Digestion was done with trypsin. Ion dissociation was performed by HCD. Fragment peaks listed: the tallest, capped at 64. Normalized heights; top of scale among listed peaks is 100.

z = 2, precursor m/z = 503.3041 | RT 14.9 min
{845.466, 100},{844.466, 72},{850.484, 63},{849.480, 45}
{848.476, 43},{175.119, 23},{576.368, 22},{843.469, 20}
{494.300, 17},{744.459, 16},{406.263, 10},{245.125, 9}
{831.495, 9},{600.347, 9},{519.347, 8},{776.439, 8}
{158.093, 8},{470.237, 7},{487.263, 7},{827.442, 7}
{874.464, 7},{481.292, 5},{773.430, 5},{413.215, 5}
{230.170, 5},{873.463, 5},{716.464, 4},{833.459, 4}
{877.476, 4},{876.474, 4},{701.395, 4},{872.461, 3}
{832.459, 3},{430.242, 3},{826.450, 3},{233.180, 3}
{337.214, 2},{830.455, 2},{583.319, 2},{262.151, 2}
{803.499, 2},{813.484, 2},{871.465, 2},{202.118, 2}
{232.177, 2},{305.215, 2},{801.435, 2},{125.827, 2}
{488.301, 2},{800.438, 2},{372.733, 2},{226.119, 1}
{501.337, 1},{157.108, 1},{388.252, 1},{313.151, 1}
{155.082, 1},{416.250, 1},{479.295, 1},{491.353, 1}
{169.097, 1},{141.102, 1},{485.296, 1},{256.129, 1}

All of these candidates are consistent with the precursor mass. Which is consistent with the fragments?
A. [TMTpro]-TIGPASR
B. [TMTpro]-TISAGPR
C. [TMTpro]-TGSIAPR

Candidate A: [TMTpro]-TIGPASR.

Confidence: 98%
Interpreted peaks: y1-H2O = 157.108; y1-NH3 = 158.093; y1 = 175.119; int GPA = 226.119; y2-NH3 = 245.125; int PAS = 256.129; y2 = 262.151; intact tag = 305.215; int GPAS = 313.151; b1 = 406.263; y4-NH3 = 413.215; y4 = 430.242; y5-NH3 = 470.237; y5 = 487.263; a2 = 491.353; precursor-H2O++ = 494.300; b2-H2O = 501.337; b2 = 519.347; b3 = 576.368; y6-NH3 = 583.319; y6 = 600.347; a5 = 716.464; b5 = 744.459; a6 = 803.499; b6-H2O = 813.484; b6 = 831.495